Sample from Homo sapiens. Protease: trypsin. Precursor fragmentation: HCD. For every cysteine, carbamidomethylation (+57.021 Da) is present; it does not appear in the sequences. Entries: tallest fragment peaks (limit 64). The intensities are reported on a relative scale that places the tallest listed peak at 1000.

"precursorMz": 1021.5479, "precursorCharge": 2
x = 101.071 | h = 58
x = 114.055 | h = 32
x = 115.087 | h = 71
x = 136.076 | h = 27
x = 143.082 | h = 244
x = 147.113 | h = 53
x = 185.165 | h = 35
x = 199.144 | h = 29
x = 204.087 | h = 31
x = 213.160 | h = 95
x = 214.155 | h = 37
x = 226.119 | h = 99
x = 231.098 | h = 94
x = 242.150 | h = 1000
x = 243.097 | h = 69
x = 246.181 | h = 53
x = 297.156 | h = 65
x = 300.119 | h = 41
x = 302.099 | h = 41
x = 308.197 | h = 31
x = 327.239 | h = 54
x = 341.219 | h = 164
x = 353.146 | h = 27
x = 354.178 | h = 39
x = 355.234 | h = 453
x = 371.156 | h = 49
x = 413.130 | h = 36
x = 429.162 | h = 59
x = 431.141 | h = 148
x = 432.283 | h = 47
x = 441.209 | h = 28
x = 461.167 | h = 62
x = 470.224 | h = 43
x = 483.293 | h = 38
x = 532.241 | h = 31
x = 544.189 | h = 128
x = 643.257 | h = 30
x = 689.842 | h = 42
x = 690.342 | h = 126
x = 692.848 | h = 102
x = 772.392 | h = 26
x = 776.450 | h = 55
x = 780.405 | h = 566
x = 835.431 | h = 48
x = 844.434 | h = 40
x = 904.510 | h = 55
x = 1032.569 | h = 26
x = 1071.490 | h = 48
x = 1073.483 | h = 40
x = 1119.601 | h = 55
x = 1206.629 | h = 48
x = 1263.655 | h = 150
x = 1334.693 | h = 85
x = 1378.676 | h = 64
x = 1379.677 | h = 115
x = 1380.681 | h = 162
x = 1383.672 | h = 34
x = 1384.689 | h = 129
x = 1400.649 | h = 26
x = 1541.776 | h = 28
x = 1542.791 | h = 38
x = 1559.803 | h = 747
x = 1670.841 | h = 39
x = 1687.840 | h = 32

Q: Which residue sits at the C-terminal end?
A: It is lysine (K).

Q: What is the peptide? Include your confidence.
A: (carb)-VVLQPQAGSSQGASSGLSVVK, probability 0.99

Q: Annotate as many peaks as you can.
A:
| m/z | ion |
|---|---|
| 147.11 | y1 |
| 246.18 | y2 |
| 432.28 | y4 |
| 776.45 | y8 |
| 904.51 | y10 |
| 1032.57 | y11 |
| 1119.60 | y12 |
| 1206.63 | y13 |
| 1263.66 | y14 |
| 1334.69 | y15 |
| 1559.80 | y17 |
| 780.41 | y17++ |
| 844.43 | y18++ |
| 143.08 | b1 |
| 242.15 | b2 |
| 355.23 | b3 |
| 483.29 | b4 |
| 1670.84 | y18-NH3 |
| 835.43 | y18-H2O++ |
| 115.09 | a1 |
| 214.16 | a2 |
| 327.24 | a3 |
| 185.17 | int VL-CO |
| 199.14 | int VV |
| 213.16 | int VL |
| 226.12 | int QP |
| 297.16 | int PQA |
| 341.22 | int VLQ |
| 354.18 | int QPQ |
| 441.21 | int PQAGS |
| 101.07 | imm. Q |